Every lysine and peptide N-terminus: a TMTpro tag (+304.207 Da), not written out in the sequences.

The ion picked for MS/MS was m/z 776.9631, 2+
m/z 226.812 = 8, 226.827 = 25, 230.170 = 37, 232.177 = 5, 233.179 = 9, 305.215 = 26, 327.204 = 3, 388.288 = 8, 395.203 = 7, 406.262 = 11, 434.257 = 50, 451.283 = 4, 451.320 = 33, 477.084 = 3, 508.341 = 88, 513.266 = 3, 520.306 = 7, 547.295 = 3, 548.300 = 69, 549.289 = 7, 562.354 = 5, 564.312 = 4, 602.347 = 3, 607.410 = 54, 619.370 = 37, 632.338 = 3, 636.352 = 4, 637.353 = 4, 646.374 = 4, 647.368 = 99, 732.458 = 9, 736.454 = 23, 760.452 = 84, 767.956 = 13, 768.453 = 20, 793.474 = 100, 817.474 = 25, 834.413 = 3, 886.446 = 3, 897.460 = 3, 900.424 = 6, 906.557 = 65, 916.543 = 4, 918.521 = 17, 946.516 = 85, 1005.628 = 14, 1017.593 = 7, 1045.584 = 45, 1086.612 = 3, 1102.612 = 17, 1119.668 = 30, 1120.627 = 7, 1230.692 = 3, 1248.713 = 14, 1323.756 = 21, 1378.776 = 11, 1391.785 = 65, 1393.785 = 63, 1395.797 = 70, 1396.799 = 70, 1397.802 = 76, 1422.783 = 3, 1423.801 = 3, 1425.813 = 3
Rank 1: ENVLGEVGK
Chance of being right: 99%
Formula: C56[13C]14H119N13[15N]4O21
Backbone bonds with an ion: 8 of 8
Protein: Short/branched chain specific acyl-CoA dehydrogenase, mitochondrial (Bd1973, Q6MLN4)
Protein's organism: Bdellovibrio bacteriovorus
Neutral mass: 1551.912 Da
Order not shown by the fragments: none
Annotated peaks: y(5) at 793.474, b(3) at 647.368, y(2) at 508.341, b(6) at 946.516, b(4) at 760.452, b(2) at 548.300, y(6) at 906.557, y(3) at 607.410, b(1) at 434.257, b(7) at 1045.584, a(3) at 619.370, y(1) at 451.320, y(8) at 1119.668, cleaved tag at 305.215, b(5) at 817.474, y(4) at 736.454, precursor-NH3²⁺ at 768.453, a(6) at 918.521, b(8) at 1102.612, y(7) at 1005.628, precursor-H2O²⁺ at 767.956, a(1) at 406.262, a(4) at 732.458, a(7) at 1017.593, a(2) at 520.306, int NVL at 327.204

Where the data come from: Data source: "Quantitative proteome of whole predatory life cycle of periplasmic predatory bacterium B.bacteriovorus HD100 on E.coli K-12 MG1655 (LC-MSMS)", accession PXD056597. The origin of the sample is Bdellovibrio bacteriovorus HD100. Experimental condition: strain: HD100 and K-12 MG1655; material: cell pellet; genotype: wild type; medium: Ca/HEPES buffer. Digestion: trypsin. Spectra from Orbitrap Fusion Lumos.